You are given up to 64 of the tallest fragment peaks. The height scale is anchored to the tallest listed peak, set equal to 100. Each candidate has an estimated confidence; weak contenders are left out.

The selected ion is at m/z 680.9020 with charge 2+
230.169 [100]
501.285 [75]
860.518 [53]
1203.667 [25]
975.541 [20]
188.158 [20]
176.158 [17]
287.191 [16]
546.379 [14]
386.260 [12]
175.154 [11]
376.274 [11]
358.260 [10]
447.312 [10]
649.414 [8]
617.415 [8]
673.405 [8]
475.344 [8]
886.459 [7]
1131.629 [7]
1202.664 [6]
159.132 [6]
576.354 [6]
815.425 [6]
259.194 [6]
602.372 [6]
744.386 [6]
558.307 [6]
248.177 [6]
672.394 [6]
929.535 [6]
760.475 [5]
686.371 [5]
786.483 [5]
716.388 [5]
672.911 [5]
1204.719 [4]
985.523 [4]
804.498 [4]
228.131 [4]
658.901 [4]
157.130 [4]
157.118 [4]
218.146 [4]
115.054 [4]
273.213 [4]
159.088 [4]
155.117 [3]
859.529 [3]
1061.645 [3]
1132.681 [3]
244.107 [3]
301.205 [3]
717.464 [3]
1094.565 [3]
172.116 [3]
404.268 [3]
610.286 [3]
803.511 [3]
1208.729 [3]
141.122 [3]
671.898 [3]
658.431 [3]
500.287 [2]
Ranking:
  (+229.16)-GVN(+0.98)GWAAVK(+229.16) [0.99]
Modifications: a TMT 6/10/11-plex tag on the N-terminus, deamidation on N3 and a TMT 6/10/11-plex tag on K9
Formula: C57[13C]8H103N13[15N]2O16
Explained intensity: 61%
Backbone bonds with an ion: 8 of 8
Protein match: ABC transporter domain-containing protein (HaLaN_03677, A0A699YF23)
Residues the ladder does not order: none
Interpreted peaks:
230.17 whole tag
501.29 b3+
860.52 y6+
975.54 y7+
287.19 b1+
546.38 y3+
386.26 b2+
376.27 y1+
358.26 a2+
617.42 y4+
475.34 y2+
886.46 b7+
815.43 b6+
259.19 a1+
744.39 b5+
558.31 b4+
672.39 precursor-NH3++
716.39 a5+
985.52 b8+
244.11 GW internal
671.90 precursor-H2O++

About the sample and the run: Conditions of this sample: organism: Haematococcus pluvialis; material: extracellular vesicles from culture medium; treatment: high light (350 µmol/m2/s) and sodium acetate (45 mM) stress; extract: exosome protein extraction kit, tryptic peptides; method: TMT labelling, HPLC fractionation, LC-MS/MS. The proteins underwent trypsin digestion.